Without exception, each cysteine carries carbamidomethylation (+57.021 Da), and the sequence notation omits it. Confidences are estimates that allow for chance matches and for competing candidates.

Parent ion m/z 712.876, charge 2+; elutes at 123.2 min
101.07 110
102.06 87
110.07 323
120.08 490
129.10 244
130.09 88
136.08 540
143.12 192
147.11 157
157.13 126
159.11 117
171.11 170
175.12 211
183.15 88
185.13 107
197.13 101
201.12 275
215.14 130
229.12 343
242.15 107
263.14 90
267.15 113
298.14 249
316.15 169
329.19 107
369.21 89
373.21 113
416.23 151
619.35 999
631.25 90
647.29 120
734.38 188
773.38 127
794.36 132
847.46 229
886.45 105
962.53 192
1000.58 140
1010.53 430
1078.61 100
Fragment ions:
- 175.12: y1 +R
- 619.35: y5
- 734.38: y6 +D
- 847.46: y7 +L
- 1010.53: y8 +Y
- 229.12: b2 +LD
- 316.15: b3 +S
- 298.14: b3-H2O
- 201.12: a2
- 157.13: internal LA-CO
- 185.13: internal LA
- 263.14: internal VY
- 136.08: imm Y
Interpretation: LDSVYLDPLAYR, probability 0.99
Explained intensity: 50%; Bond coverage: 7 of 11; Source protein: Gasdermin-E (Gsdme, Q9Z2D3); Species: Mus musculus; Measured neutral mass: 1423.737 Da; Residues the ladder does not order: L1-D2, P8-Y11

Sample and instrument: Sample: Mus musculus. Sample details: material: whole brain; genotype: wild type (Grb2 fl/fl control). The digest was prepared with trypsin. The instrument in this experiment was Q Exactive Plus; ions were fragmented by HCD.